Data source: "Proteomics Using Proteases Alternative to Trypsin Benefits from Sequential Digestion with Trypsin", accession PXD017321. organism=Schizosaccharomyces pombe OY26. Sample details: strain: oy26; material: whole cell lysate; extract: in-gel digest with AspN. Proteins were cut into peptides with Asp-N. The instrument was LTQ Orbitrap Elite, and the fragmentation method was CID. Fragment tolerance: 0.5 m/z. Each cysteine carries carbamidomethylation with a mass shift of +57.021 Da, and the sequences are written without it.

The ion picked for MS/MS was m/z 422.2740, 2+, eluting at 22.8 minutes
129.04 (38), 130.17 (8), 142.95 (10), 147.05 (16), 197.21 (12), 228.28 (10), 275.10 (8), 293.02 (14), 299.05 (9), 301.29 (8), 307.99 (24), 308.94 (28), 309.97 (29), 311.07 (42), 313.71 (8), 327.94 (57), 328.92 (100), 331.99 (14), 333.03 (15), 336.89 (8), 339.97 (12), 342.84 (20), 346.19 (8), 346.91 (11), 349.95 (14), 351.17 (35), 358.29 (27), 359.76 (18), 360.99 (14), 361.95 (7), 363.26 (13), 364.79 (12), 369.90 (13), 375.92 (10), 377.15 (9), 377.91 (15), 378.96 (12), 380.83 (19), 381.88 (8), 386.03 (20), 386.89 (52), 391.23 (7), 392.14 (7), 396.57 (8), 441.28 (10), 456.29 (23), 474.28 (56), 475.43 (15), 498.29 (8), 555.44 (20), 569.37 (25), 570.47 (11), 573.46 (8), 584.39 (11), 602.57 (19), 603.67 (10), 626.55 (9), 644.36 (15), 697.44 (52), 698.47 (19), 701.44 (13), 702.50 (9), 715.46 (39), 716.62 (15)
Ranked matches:
#1 KAAVKAGAK - more likely than not, 80%
#2 AAVKAGAKK - less likely, 10%
Precursor neutral mass: 842.533 Da
Peaks accounted for for the first candidate: 129.04 = y1-H2O, 147.05 = y1, 275.10 = y3, 346.19 = y4, 358.29 = y8^2, 474.28 = y5, 475.43 = y5 iso1, 498.29 = b5, 569.37 = b6, 570.47 = b6 iso1, 573.46 = y6, 644.36 = y7, 697.44 = b8, 698.47 = b8 iso1, 715.46 = y8, 716.62 = y8 iso1